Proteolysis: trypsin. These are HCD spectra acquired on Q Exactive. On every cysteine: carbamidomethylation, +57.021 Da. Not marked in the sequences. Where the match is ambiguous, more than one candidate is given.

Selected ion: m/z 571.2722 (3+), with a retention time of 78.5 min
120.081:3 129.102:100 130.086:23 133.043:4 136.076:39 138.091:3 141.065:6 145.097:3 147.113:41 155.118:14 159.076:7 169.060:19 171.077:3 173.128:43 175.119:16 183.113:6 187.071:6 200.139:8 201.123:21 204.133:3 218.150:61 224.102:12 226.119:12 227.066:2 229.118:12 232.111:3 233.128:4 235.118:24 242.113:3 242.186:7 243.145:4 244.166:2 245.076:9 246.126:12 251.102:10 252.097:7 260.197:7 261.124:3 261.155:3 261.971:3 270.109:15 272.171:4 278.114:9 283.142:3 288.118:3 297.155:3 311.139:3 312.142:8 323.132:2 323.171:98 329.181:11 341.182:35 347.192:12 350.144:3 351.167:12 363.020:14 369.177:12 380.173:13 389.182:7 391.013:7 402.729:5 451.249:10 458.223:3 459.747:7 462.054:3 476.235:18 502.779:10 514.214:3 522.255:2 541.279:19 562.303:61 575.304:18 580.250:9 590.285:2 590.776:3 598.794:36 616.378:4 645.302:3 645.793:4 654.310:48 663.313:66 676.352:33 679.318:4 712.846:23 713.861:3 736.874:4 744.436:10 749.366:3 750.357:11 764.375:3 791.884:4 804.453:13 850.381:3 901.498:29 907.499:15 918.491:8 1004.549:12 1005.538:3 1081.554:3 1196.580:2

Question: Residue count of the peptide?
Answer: 15 amino acid residues.

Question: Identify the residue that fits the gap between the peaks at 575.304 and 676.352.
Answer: With a residue mass of 101.048, threonine (T) matches the gap of 101.048.

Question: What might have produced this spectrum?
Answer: {"EGTVEDYNKTVEEAK": "almost certain, 99%"}

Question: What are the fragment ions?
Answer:
y1-H2O	129.102
y11 2+	663.313
y2	218.150
y11-H2O 2+	654.310
y1	147.113
immonium Y	136.076
y10 2+	598.794
y6	676.352
y1-NH3	130.086
y12 2+	712.846
y2-NH3	201.123
y9 2+	541.279
b2-H2O	169.060
y4	476.235
y5	575.304
b3-H2O	270.109
y7	804.453
y3	347.192
VE internal	229.118
b4-H2O	369.177
y3-H2O	329.181
ED internal	245.076
YN internal	278.114
y2-H2O	200.139
y8	918.491
a2	159.076
y8 2+	459.747
b2	187.071
y7 2+	402.729
y14 2+	791.884
NK internal	243.145
b3	288.118
y4-H2O	458.223
y9	1081.554
y10-NH3 2+	590.285
ED-H2O internal	227.066
y10	1196.580